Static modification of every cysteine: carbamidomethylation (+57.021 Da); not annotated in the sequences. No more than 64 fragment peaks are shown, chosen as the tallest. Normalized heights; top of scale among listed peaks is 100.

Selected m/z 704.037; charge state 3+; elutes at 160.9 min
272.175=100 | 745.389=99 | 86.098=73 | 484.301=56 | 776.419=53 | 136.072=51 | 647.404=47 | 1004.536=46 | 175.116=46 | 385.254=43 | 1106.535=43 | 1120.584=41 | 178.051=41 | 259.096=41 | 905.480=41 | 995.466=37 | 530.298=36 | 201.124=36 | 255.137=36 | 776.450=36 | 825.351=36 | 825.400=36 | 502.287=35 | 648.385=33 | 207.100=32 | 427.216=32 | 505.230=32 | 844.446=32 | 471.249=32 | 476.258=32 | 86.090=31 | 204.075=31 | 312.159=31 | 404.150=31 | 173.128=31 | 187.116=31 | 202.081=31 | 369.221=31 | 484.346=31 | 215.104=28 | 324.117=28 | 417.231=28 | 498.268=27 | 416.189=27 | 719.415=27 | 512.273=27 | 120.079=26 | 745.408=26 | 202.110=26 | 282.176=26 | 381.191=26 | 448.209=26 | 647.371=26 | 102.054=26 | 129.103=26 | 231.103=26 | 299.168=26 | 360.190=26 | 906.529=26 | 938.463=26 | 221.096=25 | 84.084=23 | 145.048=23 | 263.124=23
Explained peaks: y1 at 175.116 | y2 at 272.175 | y3 at 385.254 | y5 at 647.404 | y6 at 776.419 | y7 at 905.480 | y8 at 1004.536 | b6 at 530.298 | b8 at 745.389 | b9 at 844.446 | b11 at 1106.535 | b3-H2O at 255.137 | b4-H2O at 312.159 | b6-H2O at 512.273 | internal SGG at 202.081 | imm(L/I) at 86.098 | imm(E) at 102.054 | imm(F) at 120.079
Proposed peptide: KSGGSISQVFDVEEYVLPR 99%
Modifications: none; Theoretical neutral mass: 2109.0742 Da; Matched intensity: 37%; Bond coverage: 10 of 18; Order not shown by the fragments: K1-I6, S7-Q8, F10-D11, Y15-V16

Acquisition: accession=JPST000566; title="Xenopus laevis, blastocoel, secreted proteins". Material from Xenopus laevis was analysed. Digestion was done with trypsin.